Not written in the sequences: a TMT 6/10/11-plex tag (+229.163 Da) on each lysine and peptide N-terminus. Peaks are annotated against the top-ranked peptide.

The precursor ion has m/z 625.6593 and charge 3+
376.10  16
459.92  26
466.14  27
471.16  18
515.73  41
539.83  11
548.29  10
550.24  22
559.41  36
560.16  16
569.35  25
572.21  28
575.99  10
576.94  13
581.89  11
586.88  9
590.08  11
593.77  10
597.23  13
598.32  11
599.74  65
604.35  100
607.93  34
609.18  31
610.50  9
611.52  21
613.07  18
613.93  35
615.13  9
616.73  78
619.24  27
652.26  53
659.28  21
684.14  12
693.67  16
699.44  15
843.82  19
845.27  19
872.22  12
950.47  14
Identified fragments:
| m/z | ion |
|---|---|
| 471.16 | y5+ |
| 572.21 | y6+ +T |
| 659.28 | y7+ +S |
| 845.27 | y9+ +SV |
| 604.35 | b4+ |
| 515.73 | b9++ |
| 559.41 | b10++ +S |
| 609.18 | b11++ +V |
| 652.26 | b12++ +S |
| 843.82 | b16++ |
| 550.24 | b10-H2O++ |
| 599.74 | b11-H2O++ |
Call: EASSQAGAVSVSTPNAGL (0.90)
Cleavages seen: 7 of 17
Source protein: Isoform 2 of Neuroblast differentiation-associated protein AHNAK (AHNAK, Q09666-2)
Organism: Homo sapiens
Observed mass: 1873.956 Da
Residues the ladder does not order: E1-S4, Q5-V9, P14-A16, G17-L18

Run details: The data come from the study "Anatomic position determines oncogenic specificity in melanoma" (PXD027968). The sample material stems from Homo sapiens. The sample: strain: WM3918; material: melanoma cells; genotype: CRKL overexpression; extract: anti-V5 immunoprecipitation; multiplexed groups: V5-tagged CRKL bait (6 replicates) and untagged CRKL control (5 replicates). The protease here was trypsin. The spectra come from Orbitrap Fusion Lumos, and fragmentation was by CID. Fragments were measured at unit resolution, so match them within 0.5 m/z.